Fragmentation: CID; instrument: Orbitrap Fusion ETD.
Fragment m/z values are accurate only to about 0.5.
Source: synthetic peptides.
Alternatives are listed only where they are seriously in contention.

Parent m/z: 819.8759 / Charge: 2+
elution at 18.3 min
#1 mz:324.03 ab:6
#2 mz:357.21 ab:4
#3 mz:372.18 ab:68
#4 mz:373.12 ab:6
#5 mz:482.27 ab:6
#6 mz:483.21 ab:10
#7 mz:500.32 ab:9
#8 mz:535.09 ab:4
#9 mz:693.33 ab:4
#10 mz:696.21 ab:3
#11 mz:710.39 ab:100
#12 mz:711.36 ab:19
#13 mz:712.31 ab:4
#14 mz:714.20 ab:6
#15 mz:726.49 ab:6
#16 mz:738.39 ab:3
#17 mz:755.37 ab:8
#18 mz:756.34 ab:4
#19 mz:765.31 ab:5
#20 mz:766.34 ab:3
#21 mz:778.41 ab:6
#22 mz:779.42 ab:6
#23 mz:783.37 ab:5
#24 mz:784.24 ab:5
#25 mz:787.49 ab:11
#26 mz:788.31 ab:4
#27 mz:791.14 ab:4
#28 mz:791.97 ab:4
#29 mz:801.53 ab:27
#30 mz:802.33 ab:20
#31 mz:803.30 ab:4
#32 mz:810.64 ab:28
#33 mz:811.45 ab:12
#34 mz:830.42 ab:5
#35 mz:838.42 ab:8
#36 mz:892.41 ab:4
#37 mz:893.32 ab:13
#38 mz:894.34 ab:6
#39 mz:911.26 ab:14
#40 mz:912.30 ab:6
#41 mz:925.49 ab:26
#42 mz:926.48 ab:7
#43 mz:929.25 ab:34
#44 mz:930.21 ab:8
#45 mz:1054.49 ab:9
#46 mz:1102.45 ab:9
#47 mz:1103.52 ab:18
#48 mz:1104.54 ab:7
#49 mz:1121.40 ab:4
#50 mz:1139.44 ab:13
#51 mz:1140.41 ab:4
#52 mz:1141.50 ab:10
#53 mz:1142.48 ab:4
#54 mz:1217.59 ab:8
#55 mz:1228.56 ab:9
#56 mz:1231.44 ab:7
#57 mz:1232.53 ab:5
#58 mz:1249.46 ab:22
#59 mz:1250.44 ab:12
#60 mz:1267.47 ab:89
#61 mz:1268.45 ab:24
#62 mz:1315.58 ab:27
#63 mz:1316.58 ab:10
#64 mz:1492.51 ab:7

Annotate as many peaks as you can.
y3 at 372.18; y4 at 500.32; y6 at 710.39; y7 at 838.42; y8 at 925.49; y9 at 1054.49; y10 at 1141.50; y11 at 1228.56; y12 at 1315.58; y13 2+ at 738.39; b2 at 324.03; b6 at 714.20; b8 at 929.25; b10 at 1139.44; b11 at 1267.47; b13 at 1492.51; y4-H2O at 482.27; y4-NH3 at 483.21; y6-NH3 at 693.33; b6-H2O at 696.21; b7-H2O at 783.37; b7-NH3 at 784.24; b8-H2O at 911.26; b10-H2O at 1121.40; b11-H2O at 1249.46; parent-H2O 2+ at 810.64; y3 iso1 at 373.12; y6 iso1 at 711.36; y8 iso1 at 926.48; b8 iso1 at 930.21; b10 iso1 at 1140.41; y10 iso1 at 1142.48; b11 iso1 at 1268.45; y12 iso1 at 1316.58

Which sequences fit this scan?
{"YC(+57.02)SSSESQPLQPQK": 0.99}

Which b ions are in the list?
b2, b6, b8, b10, b11 and b13.

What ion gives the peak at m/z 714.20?
The ion observed at m/z 714.20 is b6. It represents the first 6 residues (YCSSSE), charge 1+.

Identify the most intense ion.
m/z 710.39 is due to y6, that is, the last 6 residues (PLQPQK), charge 1+.